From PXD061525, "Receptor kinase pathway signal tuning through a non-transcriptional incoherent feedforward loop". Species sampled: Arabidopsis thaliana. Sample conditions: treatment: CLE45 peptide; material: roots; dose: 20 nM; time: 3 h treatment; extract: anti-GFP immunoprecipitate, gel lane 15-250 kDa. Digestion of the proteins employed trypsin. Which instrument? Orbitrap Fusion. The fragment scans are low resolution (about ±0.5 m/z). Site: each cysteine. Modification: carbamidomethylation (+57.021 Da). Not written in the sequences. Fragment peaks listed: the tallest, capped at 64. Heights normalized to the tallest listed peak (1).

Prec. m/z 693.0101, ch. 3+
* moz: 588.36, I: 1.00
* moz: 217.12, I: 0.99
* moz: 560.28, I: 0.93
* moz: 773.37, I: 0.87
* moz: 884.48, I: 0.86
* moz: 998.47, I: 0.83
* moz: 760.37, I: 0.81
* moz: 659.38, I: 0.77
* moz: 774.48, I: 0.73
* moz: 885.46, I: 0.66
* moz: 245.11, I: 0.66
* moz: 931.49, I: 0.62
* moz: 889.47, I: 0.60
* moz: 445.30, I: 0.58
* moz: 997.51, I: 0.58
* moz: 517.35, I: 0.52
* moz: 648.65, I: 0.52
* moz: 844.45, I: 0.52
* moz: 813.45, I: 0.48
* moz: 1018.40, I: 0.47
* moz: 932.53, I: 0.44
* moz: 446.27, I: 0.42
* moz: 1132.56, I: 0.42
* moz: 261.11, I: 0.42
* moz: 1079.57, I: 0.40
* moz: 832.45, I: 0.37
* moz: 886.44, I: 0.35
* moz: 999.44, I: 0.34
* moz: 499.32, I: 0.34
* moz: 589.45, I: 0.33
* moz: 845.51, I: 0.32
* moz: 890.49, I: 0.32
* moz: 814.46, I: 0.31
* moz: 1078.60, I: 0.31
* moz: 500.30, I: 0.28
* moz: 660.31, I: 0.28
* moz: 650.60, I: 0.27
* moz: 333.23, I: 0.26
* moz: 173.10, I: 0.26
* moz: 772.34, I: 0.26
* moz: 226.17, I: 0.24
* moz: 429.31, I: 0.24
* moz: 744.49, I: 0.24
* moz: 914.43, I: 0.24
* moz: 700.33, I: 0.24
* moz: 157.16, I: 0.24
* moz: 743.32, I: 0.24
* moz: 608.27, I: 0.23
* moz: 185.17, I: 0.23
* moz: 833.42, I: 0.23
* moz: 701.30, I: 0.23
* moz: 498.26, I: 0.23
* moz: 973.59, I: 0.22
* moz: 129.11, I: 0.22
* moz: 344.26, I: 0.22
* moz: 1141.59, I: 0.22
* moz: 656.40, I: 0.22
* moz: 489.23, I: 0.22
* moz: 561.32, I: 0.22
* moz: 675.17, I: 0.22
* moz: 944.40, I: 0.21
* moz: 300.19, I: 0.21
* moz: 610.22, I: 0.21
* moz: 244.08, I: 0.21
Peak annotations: y1-H2O = 129.11, a2 = 217.12, y2-NH3 = 244.08, b2 = 245.11, y2 = 261.11, b3 = 344.26, y4 = 445.30, b5-H2O = 498.26, y5 = 560.28, y5 isotope = 561.32, y6 = 659.38, y6 isotope = 660.31, b7-NH3 = 700.33, y7-NH3 = 743.32, y7 = 760.37, y14-H2O++ = 772.34, b8 = 832.45, b8 isotope = 833.42, y8 = 889.47, y8 isotope = 890.49, y18++ = 973.59, y9 = 1018.40, y10 = 1132.56
Best hit: MIVTASNDLNEETVDALNK
Reliability: firm, 99%
Runners-up: none found
Modifications: none
Elemental formula: C86H145N23O34S
Monoisotopic mass: 2076.0045 Da
Precursor error: +1.9 ppm
Share of listed intensity explained: 38%
Neutral mass: 2076.008 Da